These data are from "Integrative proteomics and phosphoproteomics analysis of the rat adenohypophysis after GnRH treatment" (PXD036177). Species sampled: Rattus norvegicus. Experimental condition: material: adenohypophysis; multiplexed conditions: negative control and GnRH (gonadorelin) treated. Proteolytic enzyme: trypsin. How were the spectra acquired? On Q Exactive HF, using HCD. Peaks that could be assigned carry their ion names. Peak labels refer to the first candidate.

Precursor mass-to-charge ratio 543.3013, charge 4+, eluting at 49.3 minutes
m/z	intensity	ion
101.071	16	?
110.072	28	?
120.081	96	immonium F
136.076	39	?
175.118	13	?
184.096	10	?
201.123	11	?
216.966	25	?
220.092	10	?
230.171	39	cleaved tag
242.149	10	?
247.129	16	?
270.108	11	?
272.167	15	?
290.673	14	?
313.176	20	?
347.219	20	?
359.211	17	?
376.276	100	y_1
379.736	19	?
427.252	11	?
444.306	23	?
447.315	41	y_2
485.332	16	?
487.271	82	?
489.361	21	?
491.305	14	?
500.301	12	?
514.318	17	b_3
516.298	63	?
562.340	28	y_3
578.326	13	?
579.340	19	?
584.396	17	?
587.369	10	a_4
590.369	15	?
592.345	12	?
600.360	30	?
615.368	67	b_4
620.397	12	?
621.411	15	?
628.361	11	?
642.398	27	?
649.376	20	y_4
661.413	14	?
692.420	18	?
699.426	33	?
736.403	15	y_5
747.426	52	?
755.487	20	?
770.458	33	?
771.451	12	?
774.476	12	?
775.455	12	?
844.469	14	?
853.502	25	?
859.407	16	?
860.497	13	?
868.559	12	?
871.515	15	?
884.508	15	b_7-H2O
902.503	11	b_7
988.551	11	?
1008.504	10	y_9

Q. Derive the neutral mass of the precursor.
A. 2169.176 Da, the result of (m/z minus 1.00728) times 4.

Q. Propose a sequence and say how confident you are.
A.
1. (tmt)-LGNTISSLFGGGTSSDAK(tmt): 99%

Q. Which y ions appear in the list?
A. y1, y2, y3, y4, y5 and y9.